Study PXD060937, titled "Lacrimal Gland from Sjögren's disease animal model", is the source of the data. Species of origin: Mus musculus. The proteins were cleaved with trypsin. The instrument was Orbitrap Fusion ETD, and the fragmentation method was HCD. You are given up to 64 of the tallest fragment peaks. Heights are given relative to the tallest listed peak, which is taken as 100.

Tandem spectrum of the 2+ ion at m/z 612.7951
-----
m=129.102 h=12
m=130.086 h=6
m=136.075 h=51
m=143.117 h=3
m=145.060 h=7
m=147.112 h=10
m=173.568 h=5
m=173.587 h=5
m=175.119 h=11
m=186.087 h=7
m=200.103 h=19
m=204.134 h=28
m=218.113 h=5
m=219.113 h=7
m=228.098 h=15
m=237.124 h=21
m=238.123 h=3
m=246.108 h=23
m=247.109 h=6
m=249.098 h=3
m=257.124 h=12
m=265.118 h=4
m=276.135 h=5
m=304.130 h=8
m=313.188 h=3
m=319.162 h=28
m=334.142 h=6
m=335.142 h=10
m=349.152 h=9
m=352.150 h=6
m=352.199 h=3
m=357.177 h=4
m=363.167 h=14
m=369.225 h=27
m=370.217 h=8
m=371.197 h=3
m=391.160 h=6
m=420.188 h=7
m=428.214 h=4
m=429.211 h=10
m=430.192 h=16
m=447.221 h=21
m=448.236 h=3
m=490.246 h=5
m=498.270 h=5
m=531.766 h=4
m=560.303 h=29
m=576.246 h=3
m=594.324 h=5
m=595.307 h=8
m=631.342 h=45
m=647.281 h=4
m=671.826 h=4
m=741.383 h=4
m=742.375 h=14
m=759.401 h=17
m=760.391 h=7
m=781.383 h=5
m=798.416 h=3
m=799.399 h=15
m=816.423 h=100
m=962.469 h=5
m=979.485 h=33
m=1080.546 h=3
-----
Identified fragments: y1-18 129.102 | y1-17 130.086 | immonium Y 136.075 | b2 145.060 | y1 147.112 | int(GQ) 186.087 | int(QA) 200.103 | y2 204.134 | a3 218.113 | b3-18 228.098 | int(TY-28) 237.124 | b3 246.108 | int(TY-18) 247.109 | int(GQA) 257.124 | int(TY) 265.118 | int(QAL) 313.188 | y3 319.162 | int(YGQ) 349.152 | int(LQD) 357.177 | y7-18^2 371.197 | b4-18 391.160 | int(YGQA) 420.188 | int(ALQD) 428.214 | y4-18 429.211 | y4-17 430.192 | y4 447.221 | y9^2 490.246 | y10-18^2 531.766 | y5 560.303 | b6-18 576.246 | y6 631.342 | b7-18 647.281 | y7-18 741.383 | y7-17 742.375 | y7 759.401 | y8-18 798.416 | y8-17 799.399 | y8 816.423 | y9 979.485
Shortlist:
1. SGTYGQALQDGK (99%)
Chemical formula: C51H81N15O20 | Precursor mass error: -2.1 ppm | Bond coverage: 10 of 11 | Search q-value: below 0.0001 | Protein: Predicted gene 12887 (Gm12887, B1AVM1) | Order not shown by the fragments: S1-G2